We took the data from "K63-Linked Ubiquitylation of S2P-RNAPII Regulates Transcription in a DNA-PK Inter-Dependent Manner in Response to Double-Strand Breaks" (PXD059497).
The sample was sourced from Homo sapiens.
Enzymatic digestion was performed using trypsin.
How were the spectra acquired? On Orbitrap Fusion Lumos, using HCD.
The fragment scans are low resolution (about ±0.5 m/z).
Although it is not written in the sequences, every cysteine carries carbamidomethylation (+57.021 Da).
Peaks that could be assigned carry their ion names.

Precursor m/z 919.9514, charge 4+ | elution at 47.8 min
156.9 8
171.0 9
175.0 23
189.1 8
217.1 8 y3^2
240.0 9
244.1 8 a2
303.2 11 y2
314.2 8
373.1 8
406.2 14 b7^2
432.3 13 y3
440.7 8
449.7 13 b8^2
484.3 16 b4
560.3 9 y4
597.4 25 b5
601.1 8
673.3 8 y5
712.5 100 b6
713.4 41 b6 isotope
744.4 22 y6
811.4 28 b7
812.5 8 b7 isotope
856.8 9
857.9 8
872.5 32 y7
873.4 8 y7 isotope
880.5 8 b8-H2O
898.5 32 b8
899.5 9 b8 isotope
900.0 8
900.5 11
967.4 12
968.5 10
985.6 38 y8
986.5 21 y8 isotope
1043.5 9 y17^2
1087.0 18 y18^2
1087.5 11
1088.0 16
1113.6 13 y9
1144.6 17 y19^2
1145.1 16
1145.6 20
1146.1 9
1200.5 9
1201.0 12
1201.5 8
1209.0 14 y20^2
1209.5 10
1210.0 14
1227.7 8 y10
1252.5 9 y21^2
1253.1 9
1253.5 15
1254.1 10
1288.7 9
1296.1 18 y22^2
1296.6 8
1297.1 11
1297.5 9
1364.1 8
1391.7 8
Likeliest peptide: RDIVLDVSSTSSEDSDEENEELNKLQALQEKR - very strong
Mods: none | Calculated mass: 3675.7711 Da | Matched intensity: 62% | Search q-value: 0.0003 | Precursor neutral mass: 3675.776 Da